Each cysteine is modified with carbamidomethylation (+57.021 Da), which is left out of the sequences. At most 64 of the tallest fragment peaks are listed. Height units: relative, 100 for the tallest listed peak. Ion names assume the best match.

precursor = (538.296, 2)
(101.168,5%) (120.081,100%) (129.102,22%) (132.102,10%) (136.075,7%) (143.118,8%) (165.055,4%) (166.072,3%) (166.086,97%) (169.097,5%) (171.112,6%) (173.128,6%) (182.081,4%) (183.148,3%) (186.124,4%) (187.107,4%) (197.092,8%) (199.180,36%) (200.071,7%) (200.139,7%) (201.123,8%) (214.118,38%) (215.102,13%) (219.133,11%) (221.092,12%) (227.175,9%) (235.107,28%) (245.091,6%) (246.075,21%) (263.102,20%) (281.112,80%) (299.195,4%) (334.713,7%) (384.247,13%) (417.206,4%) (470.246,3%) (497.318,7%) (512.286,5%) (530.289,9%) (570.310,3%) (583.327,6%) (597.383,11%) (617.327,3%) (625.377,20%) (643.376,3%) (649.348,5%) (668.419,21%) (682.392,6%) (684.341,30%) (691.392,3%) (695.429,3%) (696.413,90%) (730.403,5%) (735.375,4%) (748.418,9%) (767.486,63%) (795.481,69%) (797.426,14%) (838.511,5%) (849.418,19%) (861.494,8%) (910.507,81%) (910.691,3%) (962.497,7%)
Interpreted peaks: y1 +F 166.086; y2 +D 281.112; y7 735.375; y8 +N 849.418; y9 +L 962.497; b2 +LL 227.175; b4 +NR 497.318; b6 +GA 625.377; b7 +A 696.413; b8 +V 795.481; b9 +D 910.507; y2-H2O 263.102; a2 199.180; a6 597.383; a7 668.419; a8 767.486; AV-CO internal 143.118; AV internal 171.112; VD-CO internal 187.107; VD internal 215.102; F immonium 120.081
Sequence: LLNRGAAVDF (99%)
PTMs: none | Monoisotopic mass: 1074.5822 Da | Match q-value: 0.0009 | Protein match: Ankyrin-2 (ANK2, Q01484) | Residues: 252-261 | Order not shown by the fragments: G5-A6

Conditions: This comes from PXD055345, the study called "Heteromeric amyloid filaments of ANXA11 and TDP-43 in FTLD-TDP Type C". The material is from Homo sapiens. Sample conditions: material: prefrontal cortex, sarkosyl-insoluble filament extract; clinical group: FTLD-TDP type C; extract: sarkosyl-insoluble, chymotrypsin digest; fraction: 4. Proteins were cut into peptides with chymotrypsin. Spectra were acquired by HCD fragmentation; the instrument was Q Exactive Plus.